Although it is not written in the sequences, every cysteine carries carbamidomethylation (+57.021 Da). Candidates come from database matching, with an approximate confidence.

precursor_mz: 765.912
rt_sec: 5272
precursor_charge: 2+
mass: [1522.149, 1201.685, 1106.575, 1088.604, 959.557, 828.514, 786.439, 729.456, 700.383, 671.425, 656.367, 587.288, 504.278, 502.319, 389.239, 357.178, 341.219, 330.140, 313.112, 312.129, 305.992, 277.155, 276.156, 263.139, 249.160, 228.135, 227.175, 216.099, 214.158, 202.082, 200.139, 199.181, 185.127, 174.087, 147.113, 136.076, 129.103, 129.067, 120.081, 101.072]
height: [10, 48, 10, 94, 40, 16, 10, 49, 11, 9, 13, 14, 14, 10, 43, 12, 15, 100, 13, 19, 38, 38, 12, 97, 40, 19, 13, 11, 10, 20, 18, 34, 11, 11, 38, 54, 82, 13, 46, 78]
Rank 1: NSQIEMVNLILEK (0.99)
Calculated monoisotopic mass: 1529.8123 Da | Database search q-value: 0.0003 | Protein match: Transcriptional regulator, TetR family (CD630_26150, Q182V0) | Organism: Clostridioides difficile | Order not fixed by the main ion series: N1-S2, N8-L9
Identified fragments: {"imm Q": 101.072, "y1-H2O+": 129.103, "y1+": 147.113, "a2+": 174.087, "internal LI-CO": 199.181, "internal NL-CO": 200.139, "b2+": 202.082, "internal SQ": 216.099, "internal LI": 227.175, "internal NL": 228.135, "y2+": 276.156, "b3-H2O+": 312.129, "b3-NH3+": 313.112, "b3+": 330.140, "internal NLI": 341.219, "y3+": 389.239, "y4+": 502.319, "y11-H2O++": 656.367, "y12-NH3++": 700.383, "y6+": 729.456, "y7+": 828.514, "y8+": 959.557, "y9+": 1088.604, "y10+": 1201.685}

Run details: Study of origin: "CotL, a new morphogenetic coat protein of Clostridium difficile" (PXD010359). The sample under study is from Clostridioides difficile 630. Conditions of this sample: strain: 630; material: spores; extract: total spore proteins, urea 8 M. Protease used: trypsin. Recorded with HCD fragmentation (instrument: Q Exactive HF).